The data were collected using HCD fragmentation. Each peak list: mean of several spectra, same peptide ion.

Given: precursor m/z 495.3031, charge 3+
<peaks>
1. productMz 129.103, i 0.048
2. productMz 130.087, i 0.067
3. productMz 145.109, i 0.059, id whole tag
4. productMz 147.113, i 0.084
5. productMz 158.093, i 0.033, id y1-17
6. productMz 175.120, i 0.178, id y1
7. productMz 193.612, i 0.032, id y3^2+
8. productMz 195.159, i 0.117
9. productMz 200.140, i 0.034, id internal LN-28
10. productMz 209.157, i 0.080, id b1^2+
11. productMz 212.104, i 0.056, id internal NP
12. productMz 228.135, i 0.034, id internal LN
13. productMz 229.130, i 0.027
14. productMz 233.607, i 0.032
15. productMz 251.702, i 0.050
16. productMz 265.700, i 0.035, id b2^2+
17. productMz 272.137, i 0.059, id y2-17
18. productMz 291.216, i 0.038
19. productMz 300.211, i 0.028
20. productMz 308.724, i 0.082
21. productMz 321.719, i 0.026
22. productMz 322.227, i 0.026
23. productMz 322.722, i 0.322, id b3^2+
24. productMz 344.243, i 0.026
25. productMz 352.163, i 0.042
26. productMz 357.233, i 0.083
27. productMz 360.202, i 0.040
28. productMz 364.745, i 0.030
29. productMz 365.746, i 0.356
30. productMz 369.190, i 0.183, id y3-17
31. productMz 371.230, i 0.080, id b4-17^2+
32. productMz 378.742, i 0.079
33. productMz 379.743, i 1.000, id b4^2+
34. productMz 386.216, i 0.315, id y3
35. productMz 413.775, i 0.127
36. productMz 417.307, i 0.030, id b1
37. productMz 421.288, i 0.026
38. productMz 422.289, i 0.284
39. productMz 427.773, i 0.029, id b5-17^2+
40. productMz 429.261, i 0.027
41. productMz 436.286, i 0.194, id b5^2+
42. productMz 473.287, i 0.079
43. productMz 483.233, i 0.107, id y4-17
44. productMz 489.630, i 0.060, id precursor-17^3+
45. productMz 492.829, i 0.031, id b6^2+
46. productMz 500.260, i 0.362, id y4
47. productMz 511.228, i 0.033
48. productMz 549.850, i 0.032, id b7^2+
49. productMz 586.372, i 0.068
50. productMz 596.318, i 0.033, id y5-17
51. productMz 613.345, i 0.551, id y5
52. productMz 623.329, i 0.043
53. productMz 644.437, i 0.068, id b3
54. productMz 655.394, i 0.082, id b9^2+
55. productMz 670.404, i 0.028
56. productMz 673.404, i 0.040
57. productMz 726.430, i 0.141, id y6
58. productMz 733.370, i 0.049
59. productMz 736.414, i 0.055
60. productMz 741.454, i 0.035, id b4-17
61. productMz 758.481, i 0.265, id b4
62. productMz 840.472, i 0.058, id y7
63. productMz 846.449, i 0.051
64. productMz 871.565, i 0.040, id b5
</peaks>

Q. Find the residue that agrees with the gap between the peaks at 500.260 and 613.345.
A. The peaks are 113.085 apart, matching leucine or isoleucine (L/I) with residue mass 113.084.

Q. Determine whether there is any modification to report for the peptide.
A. Yes, specifically an iTRAQ 4-plex tag on the N-terminus and an iTRAQ 4-plex tag on K1.

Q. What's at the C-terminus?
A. Residue: arginine (R).

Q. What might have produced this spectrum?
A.
1. [iTRAQ4plex]-K[iTRAQ4plex]LNNILNPNR (confident, 99%)

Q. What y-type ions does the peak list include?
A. y1, y3, y4, y5, y6 and y7.

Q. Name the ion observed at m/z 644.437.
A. The peak at m/z 644.437 is the ion b3, which here means the first 3 residues (KLN), charge 1+.

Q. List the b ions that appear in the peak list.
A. b1, b2, b3, b4, b5, b6, b7 and b9.